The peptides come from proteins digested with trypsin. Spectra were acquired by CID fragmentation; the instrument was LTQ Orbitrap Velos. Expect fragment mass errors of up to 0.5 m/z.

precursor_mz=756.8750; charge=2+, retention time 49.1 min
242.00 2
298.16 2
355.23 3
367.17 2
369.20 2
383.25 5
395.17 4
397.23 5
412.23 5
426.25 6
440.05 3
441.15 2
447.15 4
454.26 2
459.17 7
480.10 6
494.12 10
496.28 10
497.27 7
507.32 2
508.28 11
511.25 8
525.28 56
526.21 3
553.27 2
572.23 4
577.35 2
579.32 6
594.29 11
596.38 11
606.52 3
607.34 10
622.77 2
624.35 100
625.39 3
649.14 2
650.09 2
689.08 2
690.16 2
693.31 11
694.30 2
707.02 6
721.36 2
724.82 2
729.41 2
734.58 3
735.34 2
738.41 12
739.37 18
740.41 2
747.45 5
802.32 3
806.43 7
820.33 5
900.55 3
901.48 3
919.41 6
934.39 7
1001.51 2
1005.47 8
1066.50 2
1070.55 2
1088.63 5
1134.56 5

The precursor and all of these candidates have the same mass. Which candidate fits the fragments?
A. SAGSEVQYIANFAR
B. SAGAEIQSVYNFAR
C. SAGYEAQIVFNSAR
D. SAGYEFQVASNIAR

C
How many b and y ions does each candidate match? 2 for A, 2 for B, 14 for C and 4 for D.

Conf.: 99%
Fragment ions:
447.15 → y4
594.29 → y5
693.31 → y6
806.43 → y7
934.39 → y8
1005.47 → y9
1134.56 → y10
508.28 → b5
579.32 → b6
820.33 → b8
919.41 → b9
1066.50 → b10
802.32 → b8-H2O
901.48 → b9-H2O
480.10 → a5
694.30 → y6 M+1